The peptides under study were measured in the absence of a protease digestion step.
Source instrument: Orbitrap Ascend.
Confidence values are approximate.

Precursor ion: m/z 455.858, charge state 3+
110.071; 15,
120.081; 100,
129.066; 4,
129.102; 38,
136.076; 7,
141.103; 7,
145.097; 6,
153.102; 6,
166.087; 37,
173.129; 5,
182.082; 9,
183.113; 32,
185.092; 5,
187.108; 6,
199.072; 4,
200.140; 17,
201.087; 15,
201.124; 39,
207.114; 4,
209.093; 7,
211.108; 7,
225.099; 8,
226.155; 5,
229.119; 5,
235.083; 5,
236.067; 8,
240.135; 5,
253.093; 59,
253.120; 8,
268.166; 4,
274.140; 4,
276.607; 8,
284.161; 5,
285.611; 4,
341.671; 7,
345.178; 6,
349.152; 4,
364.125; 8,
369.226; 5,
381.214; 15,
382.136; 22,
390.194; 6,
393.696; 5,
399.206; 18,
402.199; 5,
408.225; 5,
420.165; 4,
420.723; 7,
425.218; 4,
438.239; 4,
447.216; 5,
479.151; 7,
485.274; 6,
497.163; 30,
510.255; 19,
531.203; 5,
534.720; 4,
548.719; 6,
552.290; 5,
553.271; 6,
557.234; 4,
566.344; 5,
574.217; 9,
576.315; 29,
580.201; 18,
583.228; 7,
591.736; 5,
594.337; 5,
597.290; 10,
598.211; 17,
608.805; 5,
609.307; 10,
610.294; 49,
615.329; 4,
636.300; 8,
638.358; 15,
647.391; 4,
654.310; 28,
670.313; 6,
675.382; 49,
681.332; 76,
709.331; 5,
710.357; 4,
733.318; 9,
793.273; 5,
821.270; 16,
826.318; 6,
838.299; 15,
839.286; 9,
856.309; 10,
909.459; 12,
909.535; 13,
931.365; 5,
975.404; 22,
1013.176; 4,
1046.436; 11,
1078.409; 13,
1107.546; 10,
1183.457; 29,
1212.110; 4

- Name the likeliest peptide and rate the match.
  DHEDTNGSKESF
Probability: 0.98
Alternatives: none

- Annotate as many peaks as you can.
  166.09 y1; 253.12 y2; 510.26 y4; 597.29 y5; 654.31 y6; 253.09 b2; 382.14 b3; 497.16 b4; 598.21 b5; 856.31 b8; 636.30 y6-H2O; 235.08 b2-H2O; 364.13 b3-H2O; 479.15 b4-H2O; 580.20 b5-H2O; 838.30 b8-H2O; 839.29 b8-NH3; 548.72 b10-NH3++; 1183.46 b11-NH3; 591.74 b11-H2O++; 225.10 a2; 345.18 int. SKE; 402.20 int. GSKE; 110.07 immonium H; 120.08 immonium F

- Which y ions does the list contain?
  y1, y2, y4, y5 and y6.